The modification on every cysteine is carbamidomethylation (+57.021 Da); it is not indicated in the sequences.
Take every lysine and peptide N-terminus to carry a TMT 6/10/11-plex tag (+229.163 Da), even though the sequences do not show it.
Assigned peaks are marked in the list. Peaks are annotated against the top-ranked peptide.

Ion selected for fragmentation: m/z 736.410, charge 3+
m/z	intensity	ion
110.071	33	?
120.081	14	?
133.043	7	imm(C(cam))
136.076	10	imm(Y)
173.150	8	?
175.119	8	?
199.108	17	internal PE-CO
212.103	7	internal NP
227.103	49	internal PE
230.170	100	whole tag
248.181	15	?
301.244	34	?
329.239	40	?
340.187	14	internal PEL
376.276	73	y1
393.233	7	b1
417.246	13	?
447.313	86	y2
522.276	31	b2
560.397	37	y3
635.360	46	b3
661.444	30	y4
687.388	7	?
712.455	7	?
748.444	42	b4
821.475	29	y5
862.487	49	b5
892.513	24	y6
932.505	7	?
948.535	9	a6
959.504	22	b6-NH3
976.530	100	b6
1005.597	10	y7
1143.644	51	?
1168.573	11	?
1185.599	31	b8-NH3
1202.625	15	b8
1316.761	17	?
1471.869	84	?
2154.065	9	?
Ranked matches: {"YEILNNPELACTLAK": "99%"}
Modified residues: only the fixed ones | Elemental formula: C93[13C]8H165N21[15N]2O29S | Intensity explained: 70% | Bond coverage: 13 of 14 | From protein: 14-3-3 protein theta (YWHAQ, P27348) | Specificity: one end was not made by the enzyme

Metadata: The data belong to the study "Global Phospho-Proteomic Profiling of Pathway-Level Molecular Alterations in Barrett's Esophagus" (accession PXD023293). The sample was prepared from Homo sapiens. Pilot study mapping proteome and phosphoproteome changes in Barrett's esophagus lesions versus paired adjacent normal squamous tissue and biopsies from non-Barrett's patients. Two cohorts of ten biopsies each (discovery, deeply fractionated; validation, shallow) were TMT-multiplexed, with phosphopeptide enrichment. The sample: material: esophageal biopsy; multiplexed: Barrett's esophagus, paired adjacent normal and non-Barrett's control biopsies. The peptides result from digestion with trypsin. Source instrument: Q Exactive HF-X. Where isotope peaks gave a fragment's charge, it was converted to its singly charged m/z.